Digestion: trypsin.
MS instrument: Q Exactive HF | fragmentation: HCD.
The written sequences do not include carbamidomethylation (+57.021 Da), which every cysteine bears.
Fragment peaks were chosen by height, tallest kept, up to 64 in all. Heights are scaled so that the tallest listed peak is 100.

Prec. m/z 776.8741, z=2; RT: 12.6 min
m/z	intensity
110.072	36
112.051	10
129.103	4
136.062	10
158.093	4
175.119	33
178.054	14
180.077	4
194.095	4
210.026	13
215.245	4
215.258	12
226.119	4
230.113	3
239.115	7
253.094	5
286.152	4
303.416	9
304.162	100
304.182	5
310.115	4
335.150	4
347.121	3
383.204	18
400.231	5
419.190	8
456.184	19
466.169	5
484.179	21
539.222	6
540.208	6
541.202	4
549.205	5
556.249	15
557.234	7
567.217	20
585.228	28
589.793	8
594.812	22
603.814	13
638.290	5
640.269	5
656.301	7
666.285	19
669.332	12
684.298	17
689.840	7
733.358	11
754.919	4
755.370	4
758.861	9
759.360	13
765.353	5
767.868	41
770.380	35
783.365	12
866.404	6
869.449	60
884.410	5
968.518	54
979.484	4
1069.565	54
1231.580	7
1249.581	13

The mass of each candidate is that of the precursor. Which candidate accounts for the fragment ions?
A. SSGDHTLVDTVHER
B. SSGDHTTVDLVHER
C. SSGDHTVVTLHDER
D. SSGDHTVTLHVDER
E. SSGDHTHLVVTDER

C fits best. The counts of b and y ions that match are 11 for A, 11 for B, 19 for C, 14 for D and 12 for E.

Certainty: 99%
What each peak is:
110.072: imm H
158.093: y1-17
175.119: y1
239.115: internal HT
253.094: internal DH
286.152: y2-18
304.162: y2
310.115: internal GDH
347.121: b4
419.190: y3
456.184: a5
466.169: b5-18
484.179: b5
539.222: y4-17
556.249: y4
557.234: a6
567.217: b6-18
585.228: b6
594.812: y10-18^2
603.814: y10^2
656.301: a7
666.285: b7-18
669.332: y5
684.298: b7
689.840: y12^2
733.358: y13^2
755.370: a8
765.353: b8-18
767.868: p-18^2
770.380: y6
783.365: b8
866.404: b9-18
869.449: y7
884.410: b9
968.518: y8
979.484: b10-18
1069.565: y9
1231.580: b12-18
1249.581: b12